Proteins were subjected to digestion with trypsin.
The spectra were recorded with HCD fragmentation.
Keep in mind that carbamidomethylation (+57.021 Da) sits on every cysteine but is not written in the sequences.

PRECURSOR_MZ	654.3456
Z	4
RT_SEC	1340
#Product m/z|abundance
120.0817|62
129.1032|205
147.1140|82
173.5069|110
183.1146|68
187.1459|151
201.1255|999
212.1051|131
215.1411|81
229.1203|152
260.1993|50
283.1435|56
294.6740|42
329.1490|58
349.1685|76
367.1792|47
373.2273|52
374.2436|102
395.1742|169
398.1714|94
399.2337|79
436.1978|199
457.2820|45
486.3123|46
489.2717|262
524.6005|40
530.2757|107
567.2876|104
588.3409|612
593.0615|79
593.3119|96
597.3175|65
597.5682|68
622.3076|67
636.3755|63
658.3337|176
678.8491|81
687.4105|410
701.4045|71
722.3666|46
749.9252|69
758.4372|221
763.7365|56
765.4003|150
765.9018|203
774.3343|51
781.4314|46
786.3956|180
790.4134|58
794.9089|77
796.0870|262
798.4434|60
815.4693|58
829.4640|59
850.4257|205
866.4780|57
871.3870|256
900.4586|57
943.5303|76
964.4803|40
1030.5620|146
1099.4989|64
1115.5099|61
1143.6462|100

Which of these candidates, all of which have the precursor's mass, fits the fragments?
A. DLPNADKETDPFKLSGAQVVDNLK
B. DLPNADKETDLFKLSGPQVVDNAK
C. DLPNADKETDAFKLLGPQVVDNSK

Candidate A, DLPNADKETDPFKLSGAQVVDNLK.

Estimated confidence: 0.99
Peak assignments:
- 147.1140: y1
- 260.1993: y2
- 374.2436: y3
- 489.2717: y4
- 588.3409: y5
- 294.6740: y5 2+
- 687.4105: y6
- 815.4693: y7
- 943.5303: y9
- 1030.5620: y10
- 1143.6462: y11
- 636.3755: y12 2+
- 758.4372: y14 2+
- 866.4780: y16 2+
- 763.7365: y21 3+
- 796.0870: y22 3+
- 597.3175: y22 4+
- 229.1203: b2
- 1099.4989: b10
- 900.4586: b17 2+
- 964.4803: b18 2+
- 129.1032: y1-H2O
- 798.4434: y7-NH3
- 399.2337: y7-H2O 2+
- 749.9252: y14-NH3 2+
- 201.1255: a2
- 212.1051: PN internal
- 283.1435: PNA internal
- 329.1490: VDN internal
- 373.2273: PFK internal
- 398.1714: PNAD internal
- 486.3123: PFKL internal
- 120.0817: F immonium
- 597.5682: y22 4+ isotope